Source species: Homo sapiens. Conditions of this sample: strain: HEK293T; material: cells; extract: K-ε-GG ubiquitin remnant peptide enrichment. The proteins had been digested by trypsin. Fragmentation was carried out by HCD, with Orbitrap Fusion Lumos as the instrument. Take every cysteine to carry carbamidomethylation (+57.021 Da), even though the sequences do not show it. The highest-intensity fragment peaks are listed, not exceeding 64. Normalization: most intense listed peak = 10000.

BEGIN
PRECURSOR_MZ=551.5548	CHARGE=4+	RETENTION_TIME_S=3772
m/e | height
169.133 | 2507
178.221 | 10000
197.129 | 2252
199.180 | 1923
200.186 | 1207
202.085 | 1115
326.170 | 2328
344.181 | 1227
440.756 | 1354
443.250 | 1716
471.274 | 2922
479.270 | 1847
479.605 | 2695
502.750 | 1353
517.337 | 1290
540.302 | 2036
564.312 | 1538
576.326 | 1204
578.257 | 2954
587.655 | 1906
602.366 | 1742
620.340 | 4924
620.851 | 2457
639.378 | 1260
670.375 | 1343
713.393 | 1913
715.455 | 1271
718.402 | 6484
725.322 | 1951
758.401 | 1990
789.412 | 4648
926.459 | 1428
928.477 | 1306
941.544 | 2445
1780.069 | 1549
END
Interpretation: LTEVPVEPVLTVHPESK[GG]SK (prob. 0.80); else LTEVPVEPVLTVHPESKSK[GG] (prob. 0.05)
Source protein: Pinin (PNN, Q9H307); Protein positions: 537-555; Organism: Homo sapiens
Fragment assignments for the leading candidate: 718.402 -> y12++; 620.340 -> y10++; 789.412 -> y6+; 479.605 -> y12+++ iso1; 326.170 -> b3-H2O+; 197.129 -> b2-H2O+; 540.302 -> b5+; 587.655 -> y15+++; 479.270 -> y12+++; 443.250 -> b4+; 926.459 -> y7+; 639.378 -> b6+; 344.181 -> b3+